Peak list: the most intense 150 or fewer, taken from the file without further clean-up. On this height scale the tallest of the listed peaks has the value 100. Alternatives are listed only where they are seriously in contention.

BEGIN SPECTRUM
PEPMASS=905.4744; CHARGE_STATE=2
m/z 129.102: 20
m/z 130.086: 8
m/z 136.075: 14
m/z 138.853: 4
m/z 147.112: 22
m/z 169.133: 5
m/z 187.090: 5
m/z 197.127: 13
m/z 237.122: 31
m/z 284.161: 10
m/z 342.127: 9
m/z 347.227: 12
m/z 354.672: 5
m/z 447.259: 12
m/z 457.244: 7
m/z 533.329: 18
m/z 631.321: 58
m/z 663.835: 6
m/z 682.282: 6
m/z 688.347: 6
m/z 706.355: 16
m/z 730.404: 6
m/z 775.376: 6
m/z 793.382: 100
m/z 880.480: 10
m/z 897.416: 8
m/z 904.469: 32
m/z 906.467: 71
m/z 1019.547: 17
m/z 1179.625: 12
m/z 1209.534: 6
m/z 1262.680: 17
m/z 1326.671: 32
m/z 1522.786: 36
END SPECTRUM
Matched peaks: y1+ +K at 147.112 | y3+ +TV at 347.227 | y5+ +SV at 533.329 | y8+ +M(+15.99)TV at 880.480 | y12+ at 1326.671 | y12++ at 663.835 | y14+ +PV at 1522.786 | y1-H2O+ at 129.102 | y1-NH3+ at 130.086 | y12-CH4SO+ at 1262.680 | internal SPV at 284.161
Suggested sequence: LSSPVFNNAM(+15.99)TVSVTVK
Estimated probability: 90%
Modified residues: oxidation on M10
Precursor mass error: +0.0 ppm
Intensity explained: 30%
Bonds covered: 6 of 16
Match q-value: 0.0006
Protein match: Beta-glucosidase (SAMN05444388_104193, A0A1M5MJ24)
Precursor neutral mass: 1808.934 Da
Order not fixed by the main ion series: L1-S3, P4-V5, F6-A9, M10-V12, S13-V14, T15-V16

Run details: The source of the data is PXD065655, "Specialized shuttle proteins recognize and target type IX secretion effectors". Sampled organism(s): Flavobacterium johnsoniae. Sample conditions: strain: CJ1827 (streptomycin-resistant derivative of ATCC 17061); material: cell lysate; medium: Casitone Yeast Extract (CYE); extract: anti-GFP co-immunoprecipitation after DSSO cross-linking. Enzyme used for proteolysis: trypsin. Mass spectrometer: Q Exactive Plus. Note that fragments of known charge are reported as if singly charged.